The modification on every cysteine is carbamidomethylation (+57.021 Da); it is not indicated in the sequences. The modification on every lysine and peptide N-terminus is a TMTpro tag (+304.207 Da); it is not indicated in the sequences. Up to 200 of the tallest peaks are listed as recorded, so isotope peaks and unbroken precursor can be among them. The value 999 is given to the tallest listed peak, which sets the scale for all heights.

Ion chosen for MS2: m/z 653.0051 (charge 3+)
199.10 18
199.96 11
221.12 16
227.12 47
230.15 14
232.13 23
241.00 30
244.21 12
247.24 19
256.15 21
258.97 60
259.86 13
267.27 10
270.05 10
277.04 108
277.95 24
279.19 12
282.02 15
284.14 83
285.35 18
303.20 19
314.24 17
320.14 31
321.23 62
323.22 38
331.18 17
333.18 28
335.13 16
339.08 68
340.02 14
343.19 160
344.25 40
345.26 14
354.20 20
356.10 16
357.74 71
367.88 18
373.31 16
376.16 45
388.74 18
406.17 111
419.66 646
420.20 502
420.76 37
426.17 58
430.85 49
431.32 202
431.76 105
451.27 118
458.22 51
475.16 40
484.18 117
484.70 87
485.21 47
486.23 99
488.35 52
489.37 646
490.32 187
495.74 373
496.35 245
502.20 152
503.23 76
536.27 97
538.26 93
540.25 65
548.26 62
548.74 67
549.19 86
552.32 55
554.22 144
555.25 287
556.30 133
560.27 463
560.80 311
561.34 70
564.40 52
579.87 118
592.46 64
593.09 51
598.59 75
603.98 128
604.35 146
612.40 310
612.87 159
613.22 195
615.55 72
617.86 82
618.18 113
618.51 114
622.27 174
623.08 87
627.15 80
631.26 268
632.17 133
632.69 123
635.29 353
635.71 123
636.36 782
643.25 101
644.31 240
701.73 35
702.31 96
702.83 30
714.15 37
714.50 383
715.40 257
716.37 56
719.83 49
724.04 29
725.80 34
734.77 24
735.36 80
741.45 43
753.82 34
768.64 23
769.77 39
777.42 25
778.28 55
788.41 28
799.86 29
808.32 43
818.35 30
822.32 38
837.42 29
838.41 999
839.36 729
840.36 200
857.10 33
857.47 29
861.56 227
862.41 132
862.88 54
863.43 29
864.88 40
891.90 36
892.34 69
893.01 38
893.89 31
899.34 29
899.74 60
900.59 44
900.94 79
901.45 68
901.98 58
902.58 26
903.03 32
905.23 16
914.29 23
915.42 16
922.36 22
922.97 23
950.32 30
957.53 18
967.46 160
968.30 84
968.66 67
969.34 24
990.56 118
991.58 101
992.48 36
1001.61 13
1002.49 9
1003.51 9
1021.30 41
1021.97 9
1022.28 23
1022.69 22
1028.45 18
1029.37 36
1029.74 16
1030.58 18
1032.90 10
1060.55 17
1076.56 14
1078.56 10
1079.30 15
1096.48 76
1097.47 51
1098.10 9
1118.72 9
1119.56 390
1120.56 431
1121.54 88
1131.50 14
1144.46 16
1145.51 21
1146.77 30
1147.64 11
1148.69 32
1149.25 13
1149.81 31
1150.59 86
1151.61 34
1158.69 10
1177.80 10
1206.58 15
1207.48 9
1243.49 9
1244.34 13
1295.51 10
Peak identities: 343.19 y3, 458.22 y4, 555.25 y5, 612.40 y6, 838.41 y8, 419.66 y8++, 967.46 y9, 484.18 y9++, 1096.48 y10, 549.19 y10++, 622.27 y11++, 489.37 b2, 714.50 b5, 861.56 b6, 990.56 b7, 1119.56 b8, 560.27 b8++, 538.26 y5-NH3, 490.32 b2 M+1, 556.30 y5 M+1, 862.41 b6 M+1, 968.30 y9 M+1, 1097.47 y10 M+1
Putative peptide: ALPGAFEEPEGPDPAR, firm
Theoretical neutral mass: 1955.9913 Da
Intensity explained: 33%
Protein: Transcriptional regulator, DeoR family (KY5_6161, A0A291QHI3)

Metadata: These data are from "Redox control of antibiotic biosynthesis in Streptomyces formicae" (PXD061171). Species: Streptomyces formicae. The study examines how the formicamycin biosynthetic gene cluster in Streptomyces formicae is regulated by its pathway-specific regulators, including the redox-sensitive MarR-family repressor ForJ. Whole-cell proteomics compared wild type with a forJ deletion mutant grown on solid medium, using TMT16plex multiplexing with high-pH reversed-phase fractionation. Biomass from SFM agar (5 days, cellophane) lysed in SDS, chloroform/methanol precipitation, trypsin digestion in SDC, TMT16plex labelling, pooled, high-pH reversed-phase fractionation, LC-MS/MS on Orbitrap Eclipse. Sample conditions: material: whole-cell biomass; medium: SFM agar; time: 5 days growth. Digestion: trypsin. The measurements used Orbitrap Eclipse as the mass spectrometer and CID for fragmentation. Fragment tolerance: 0.5 m/z.